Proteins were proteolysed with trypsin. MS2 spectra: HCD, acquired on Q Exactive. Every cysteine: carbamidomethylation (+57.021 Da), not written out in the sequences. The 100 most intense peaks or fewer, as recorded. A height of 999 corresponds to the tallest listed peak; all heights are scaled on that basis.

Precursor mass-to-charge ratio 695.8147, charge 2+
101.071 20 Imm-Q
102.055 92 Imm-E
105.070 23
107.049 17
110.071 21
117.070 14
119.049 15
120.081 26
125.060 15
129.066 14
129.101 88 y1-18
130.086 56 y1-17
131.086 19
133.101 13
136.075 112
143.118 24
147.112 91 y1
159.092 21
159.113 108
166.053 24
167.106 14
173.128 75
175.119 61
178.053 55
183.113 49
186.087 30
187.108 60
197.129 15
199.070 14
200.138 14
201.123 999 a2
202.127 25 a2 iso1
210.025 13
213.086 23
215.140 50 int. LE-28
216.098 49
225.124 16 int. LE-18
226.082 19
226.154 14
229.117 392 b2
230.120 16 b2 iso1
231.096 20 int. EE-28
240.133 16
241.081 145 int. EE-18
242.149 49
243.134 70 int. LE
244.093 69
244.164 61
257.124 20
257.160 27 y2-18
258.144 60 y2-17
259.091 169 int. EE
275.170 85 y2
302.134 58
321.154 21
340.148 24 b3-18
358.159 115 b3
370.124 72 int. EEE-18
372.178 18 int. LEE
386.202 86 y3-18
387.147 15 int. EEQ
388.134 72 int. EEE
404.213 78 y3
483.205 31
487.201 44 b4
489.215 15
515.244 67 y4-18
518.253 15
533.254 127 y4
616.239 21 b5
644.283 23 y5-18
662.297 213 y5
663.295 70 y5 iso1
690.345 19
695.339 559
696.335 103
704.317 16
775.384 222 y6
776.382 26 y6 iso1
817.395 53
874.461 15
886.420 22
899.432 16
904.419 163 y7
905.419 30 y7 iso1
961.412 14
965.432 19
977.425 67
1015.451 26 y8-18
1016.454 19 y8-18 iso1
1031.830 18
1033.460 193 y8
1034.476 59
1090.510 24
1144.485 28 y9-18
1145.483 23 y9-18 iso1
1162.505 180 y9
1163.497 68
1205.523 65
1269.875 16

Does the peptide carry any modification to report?
Yes: deamidation on Q7.

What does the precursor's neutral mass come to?
Neutral mass = 2 × (m/z − 1.00728) = 1389.615 Da.

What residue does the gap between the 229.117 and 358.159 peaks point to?
Spacing 129.042 -> glutamate (E), residue mass 129.043.

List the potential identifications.
DLEEELQ(deam)EEQK
Match confidence: very strong
Alternatives: none in contention

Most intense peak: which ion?
That's a2 at m/z 201.123, in other words the first 2 residues (DL), charge 1+, minus CO.

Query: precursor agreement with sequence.
Calculated m/z 695.8146 implies an error of +0.1 ppm.